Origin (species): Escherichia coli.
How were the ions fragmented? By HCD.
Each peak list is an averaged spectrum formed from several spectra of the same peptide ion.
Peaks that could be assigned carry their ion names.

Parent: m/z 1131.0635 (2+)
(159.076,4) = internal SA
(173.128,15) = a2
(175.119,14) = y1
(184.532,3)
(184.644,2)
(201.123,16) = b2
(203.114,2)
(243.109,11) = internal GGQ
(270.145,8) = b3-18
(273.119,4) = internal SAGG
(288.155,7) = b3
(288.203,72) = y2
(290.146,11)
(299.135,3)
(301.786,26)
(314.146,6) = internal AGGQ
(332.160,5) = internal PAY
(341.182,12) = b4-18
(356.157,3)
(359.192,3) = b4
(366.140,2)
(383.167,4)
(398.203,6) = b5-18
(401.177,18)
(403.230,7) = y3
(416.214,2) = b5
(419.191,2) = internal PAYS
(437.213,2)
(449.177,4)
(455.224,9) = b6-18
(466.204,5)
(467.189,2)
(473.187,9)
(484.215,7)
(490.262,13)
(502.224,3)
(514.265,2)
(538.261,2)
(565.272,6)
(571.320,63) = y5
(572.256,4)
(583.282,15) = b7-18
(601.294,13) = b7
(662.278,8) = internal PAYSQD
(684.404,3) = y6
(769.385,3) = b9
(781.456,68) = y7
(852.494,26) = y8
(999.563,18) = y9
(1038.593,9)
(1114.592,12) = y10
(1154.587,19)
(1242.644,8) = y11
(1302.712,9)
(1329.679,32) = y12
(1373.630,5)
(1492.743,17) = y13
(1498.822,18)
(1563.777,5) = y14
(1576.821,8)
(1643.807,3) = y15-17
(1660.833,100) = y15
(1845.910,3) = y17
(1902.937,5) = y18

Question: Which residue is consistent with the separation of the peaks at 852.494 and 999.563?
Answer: For a gap of 147.069, the match is phenylalanine (F), with residue mass 147.068.

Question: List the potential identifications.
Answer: TVSAGGQPAYSQDFAPLPADIR, 99%

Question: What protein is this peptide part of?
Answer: Succinylornithine transaminase (astC, P77581), residues 145 to 166.